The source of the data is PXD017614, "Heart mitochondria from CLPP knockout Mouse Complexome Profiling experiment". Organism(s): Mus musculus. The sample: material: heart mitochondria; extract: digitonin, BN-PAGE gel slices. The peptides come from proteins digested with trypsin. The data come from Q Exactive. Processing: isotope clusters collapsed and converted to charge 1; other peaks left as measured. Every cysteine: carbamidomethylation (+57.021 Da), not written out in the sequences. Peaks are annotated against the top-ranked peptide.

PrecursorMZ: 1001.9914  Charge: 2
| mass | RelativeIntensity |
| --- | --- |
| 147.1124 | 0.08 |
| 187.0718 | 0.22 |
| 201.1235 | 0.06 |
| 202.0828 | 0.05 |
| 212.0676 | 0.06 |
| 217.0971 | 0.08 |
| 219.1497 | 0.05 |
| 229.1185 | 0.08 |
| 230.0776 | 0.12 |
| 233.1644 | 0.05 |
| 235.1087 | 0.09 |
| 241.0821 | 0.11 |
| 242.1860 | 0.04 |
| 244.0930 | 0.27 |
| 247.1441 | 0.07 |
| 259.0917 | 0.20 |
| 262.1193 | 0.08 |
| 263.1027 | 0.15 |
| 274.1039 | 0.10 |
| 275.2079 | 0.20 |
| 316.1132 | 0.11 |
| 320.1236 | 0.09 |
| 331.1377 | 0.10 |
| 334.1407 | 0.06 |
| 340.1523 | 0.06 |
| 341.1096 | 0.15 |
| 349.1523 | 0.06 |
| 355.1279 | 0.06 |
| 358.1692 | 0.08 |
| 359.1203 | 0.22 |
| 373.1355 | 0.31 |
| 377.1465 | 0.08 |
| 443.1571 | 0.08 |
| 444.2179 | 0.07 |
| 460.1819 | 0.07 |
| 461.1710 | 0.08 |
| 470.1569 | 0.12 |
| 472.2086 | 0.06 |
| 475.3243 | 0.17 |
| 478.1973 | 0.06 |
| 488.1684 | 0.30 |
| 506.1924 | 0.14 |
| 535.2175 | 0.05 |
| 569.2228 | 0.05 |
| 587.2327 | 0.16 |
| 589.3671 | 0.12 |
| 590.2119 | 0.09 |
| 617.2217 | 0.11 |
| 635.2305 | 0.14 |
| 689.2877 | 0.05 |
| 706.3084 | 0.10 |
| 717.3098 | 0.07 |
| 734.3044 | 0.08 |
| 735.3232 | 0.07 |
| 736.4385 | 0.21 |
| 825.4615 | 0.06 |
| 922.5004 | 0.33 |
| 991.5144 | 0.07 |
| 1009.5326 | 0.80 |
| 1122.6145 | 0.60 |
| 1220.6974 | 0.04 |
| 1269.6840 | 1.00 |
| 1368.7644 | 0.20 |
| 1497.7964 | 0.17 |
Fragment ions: 147.1124 (y1 +K), 275.2079 (y2 +K), 475.3243 (y4 +SL), 589.3671 (y5 +N), 736.4385 (y6 +F), 922.5004 (y8 +GE), 1009.5326 (y9 +S), 1122.6145 (y10 +L), 1269.6840 (y11 +F), 1368.7644 (y12 +V), 1497.7964 (y13 +E), 263.1027 (b2 +FD), 320.1236 (b3 +G), 377.1465 (b4 +G), 506.1924 (b5 +E), 635.2305 (b6 +E), 734.3044 (b7 +V), 991.5144 (y9-H2O), 617.2217 (b6-H2O), 235.1087 (a2), 349.1523 (a4), 478.1973 (a5), 706.3084 (a7), 187.0718 (int(GE)), 201.1235 (int(LS)), 202.0828 (int(NS)), 219.1497 (int(VF-CO)), 229.1185 (int(EV)), 230.0776 (int(DGG)), 241.0821 (int(EE-H2O)), 242.1860 (int(LK)), 244.0930 (int(GGE)), 247.1441 (int(VF)), 259.0917 (int(EE)), 262.1193 (int(FN)), 274.1039 (int(SGE)), 316.1132 (int(GEE)), 334.1407 (int(GEF)), 359.1203 (int(DGGE)), 373.1355 (int(GGEE))
Suggested sequence: FDGGEEVFLSGEFNSLKK - 99%
PTMs: none; Elemental formula: C91H135N21O30; Precursor error: -0.1 ppm; Intensity explained: 78%; Protein: 2,4-dienoyl-CoA reductase [(3E)-enoyl-CoA-producing], mitochondrial (Decr1, Q9CQ62); Species: Mus musculus; Neutral mass: 2001.968 Da; Order not fixed by the main ion series: F1-D2, G11-E12, S15-L16